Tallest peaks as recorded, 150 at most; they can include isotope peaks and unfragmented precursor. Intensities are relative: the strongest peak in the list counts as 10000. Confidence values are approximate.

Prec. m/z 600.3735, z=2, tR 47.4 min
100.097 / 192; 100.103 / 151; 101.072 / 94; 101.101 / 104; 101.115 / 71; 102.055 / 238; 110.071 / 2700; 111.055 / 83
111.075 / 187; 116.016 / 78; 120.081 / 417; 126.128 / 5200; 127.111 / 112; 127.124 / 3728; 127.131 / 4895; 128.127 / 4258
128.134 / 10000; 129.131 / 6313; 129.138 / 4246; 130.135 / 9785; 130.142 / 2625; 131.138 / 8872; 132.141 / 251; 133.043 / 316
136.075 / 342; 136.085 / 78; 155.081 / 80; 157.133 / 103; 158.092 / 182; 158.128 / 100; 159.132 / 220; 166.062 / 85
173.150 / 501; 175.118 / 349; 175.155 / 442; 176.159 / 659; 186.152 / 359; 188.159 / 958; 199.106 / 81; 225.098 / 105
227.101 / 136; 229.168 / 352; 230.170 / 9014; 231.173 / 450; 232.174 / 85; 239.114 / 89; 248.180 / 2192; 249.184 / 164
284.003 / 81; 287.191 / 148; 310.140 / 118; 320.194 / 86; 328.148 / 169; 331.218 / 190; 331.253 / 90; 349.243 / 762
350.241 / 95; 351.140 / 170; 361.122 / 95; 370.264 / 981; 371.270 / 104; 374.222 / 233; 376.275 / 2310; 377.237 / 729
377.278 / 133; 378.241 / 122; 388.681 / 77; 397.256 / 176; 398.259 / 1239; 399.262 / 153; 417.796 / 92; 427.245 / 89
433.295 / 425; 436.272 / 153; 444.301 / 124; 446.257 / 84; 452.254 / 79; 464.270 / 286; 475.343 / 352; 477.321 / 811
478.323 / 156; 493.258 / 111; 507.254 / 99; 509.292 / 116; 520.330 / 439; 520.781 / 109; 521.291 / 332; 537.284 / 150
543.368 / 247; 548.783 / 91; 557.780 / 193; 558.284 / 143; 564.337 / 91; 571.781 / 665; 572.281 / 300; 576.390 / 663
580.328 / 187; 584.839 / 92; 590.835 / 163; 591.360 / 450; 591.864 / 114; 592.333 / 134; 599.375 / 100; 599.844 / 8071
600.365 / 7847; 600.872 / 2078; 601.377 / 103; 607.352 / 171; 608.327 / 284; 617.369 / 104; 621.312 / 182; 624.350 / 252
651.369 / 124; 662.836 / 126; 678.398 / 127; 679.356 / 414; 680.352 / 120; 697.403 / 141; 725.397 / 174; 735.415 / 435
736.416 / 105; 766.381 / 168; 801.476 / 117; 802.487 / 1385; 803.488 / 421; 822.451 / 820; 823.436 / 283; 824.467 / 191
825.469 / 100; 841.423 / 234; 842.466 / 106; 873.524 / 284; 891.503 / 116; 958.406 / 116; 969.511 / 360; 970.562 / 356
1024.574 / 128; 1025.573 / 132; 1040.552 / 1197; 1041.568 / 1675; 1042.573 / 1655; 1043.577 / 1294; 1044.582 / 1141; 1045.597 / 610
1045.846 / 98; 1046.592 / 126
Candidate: (tmt)-PAPETVK(tmt) [90%]
Modifications: a TMT 6/10/11-plex tag on the N-terminus and a TMT 6/10/11-plex tag on K7
Molecular formula: C49[13C]8H96N10[15N]2O15
Precursor error: -0.2 ppm
Bond coverage: 5 of 6
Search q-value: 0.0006
Protein: Complement C3 (C3, Q2UVX4)
Location: 1368-1374
Organism: Bos taurus
Precursor neutral mass: 1198.732 Da
Stretches of unproven order: P3-E4
Assignments:
reporter 128.134
reporter 130.135
intact tag 230.170
reporter 131.138
reporter 129.131
reporter 126.128
reporter 127.131
reporter 128.127
reporter 129.138
reporter 127.124
reporter 130.142
y1 376.275
y5 802.487
b2 398.259
a2 370.264
y3 576.390
intact tag iso1 231.173
precursor-H2O++ 591.360
y5 iso1 803.488
y2 475.343
y6 873.524
b4 624.350
reporter iso1 132.141
Imm-E 102.055
b6 824.467
b5 725.397
b2 iso1 399.262
a5 697.403
y1 iso1 377.278
precursor-H2O++ iso1 591.864
a2 iso1 371.270
b6 iso1 825.469
intact tag iso2 232.174

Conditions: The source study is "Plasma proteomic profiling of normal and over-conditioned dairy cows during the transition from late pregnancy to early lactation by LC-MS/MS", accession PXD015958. Material from Bos taurus was analysed. Sample details: strain: Holstein; material: blood plasma. Digestion of the proteins employed trypsin. Acquisition instrument: Q Exactive Plus.